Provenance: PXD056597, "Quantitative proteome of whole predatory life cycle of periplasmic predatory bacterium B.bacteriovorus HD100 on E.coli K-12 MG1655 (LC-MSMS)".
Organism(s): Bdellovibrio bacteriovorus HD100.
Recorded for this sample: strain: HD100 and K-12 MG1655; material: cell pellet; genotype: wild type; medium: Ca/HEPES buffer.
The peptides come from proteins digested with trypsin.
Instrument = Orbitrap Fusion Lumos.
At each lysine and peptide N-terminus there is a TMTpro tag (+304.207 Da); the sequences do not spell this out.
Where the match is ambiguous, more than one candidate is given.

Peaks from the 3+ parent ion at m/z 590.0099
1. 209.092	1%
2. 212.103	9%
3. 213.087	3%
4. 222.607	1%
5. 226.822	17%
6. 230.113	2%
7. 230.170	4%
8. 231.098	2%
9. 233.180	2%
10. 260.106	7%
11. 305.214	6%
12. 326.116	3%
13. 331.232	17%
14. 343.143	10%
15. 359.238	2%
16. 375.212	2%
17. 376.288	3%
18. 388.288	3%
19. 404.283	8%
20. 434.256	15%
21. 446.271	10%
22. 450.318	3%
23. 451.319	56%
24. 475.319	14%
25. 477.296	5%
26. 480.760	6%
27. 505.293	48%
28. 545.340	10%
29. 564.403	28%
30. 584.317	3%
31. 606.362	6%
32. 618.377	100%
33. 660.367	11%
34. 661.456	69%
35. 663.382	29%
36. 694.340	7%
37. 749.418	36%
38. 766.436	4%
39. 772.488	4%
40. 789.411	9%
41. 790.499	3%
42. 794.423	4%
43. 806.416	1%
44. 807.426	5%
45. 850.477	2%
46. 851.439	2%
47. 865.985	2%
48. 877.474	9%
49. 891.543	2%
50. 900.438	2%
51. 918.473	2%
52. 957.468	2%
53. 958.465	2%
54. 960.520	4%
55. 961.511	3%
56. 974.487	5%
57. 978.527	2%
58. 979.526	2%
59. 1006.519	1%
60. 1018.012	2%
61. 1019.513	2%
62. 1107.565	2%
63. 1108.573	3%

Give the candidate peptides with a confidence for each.
EAIMQTEPLK
Match probability: 99%
Could also be: none close

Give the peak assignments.
internal QT-H2O (212.10); internal TE-H2O (213.09); internal QT (230.11); internal TE (231.10); internal MQ (260.11); tag ion (305.21); y_3 2+ (331.23); b_1 (434.26); y_1 (451.32); a_2 (477.30); b_2 (505.29); y_2 (564.40); b_3 (618.38); y_3 (661.46); b_4 (749.42); y_4-H2O (772.49); y_4 (790.50); b_5 (877.47); y_5 (891.54); b_6-H2O (960.52); b_6 (978.53); b_6 M+1 (979.53); b_7 (1107.57); b_7 M+1 (1108.57)
Probable second peptide in the scan: VAMGMGQEDVSALR [z=3] - y_3 (359.24); y_4 (446.27); b_2 (475.32); y_5 (545.34); b_3 (606.36); y_6 (660.37); b_4 (663.38); y_7 (789.41); b_5 (794.42); b_6 (851.44); y_9 (974.49)